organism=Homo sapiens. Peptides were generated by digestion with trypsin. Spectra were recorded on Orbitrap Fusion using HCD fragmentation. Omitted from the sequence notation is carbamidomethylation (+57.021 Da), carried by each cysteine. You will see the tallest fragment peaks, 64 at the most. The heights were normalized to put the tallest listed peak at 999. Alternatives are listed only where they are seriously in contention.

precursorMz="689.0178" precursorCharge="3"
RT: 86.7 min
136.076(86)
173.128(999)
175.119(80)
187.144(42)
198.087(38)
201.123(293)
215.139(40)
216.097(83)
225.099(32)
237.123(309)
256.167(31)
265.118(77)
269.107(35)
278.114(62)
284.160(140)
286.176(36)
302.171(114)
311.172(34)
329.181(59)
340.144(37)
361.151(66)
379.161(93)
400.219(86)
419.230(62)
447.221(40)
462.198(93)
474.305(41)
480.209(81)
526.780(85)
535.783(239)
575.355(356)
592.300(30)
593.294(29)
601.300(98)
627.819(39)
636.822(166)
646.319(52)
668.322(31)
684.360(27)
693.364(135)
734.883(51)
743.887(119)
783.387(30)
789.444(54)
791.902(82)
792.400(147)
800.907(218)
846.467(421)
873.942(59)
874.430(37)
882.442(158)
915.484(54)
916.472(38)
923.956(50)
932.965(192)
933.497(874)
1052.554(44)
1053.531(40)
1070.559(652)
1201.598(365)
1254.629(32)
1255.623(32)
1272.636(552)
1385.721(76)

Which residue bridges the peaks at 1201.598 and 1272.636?
Between the peaks lies a gap of 71.038, matching alanine (A), for which the residue mass is 71.037.

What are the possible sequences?
SLTYNTIAMHSGVDTSVLR (confidence 0.99)

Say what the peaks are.
136.076 = Imm-Y; 173.128 = a2; 175.119 = y1; 187.144 = internal LT-28; 198.087 = internal NT-18; 201.123 = b2; 215.139 = internal LT; 216.097 = internal NT; 225.099 = internal HS; 237.123 = internal TY-28; 265.118 = internal TY; 269.107 = internal MH; 278.114 = internal YN; 284.160 = b3-18; 286.176 = internal TIA; 302.171 = b3; 311.172 = internal NTI-18; 329.181 = internal NTI; 340.144 = internal AMH; 361.151 = internal TYN-18; 379.161 = internal TYN; 400.219 = internal NTIA; 447.221 = b4-18; 474.305 = y4; 480.209 = internal TYNT; 526.780 = y10-18^2+; 535.783 = y10^2+; 575.355 = y5; 592.300 = y11-18^2+; 601.300 = y11^2+; 627.819 = y12-18^2+; 636.822 = y12^2+; 684.360 = y13-18^2+; 693.364 = y13^2+; 734.883 = y14-18^2+; 743.887 = y14^2+; 789.444 = y7; 791.902 = y15-18^2+; 792.400 = y15-17^2+; 800.907 = y15^2+; 846.467 = y8; 882.442 = y16^2+; 915.484 = y9-18; 916.472 = y9-17; 923.956 = y17-18^2+; 932.965 = y17^2+; 933.497 = y9; 1052.554 = y10-18; 1053.531 = y10-17; 1070.559 = y10; 1201.598 = y11; 1254.629 = y12-18; 1255.623 = y12-18 isotope; 1272.636 = y12; 1385.721 = y13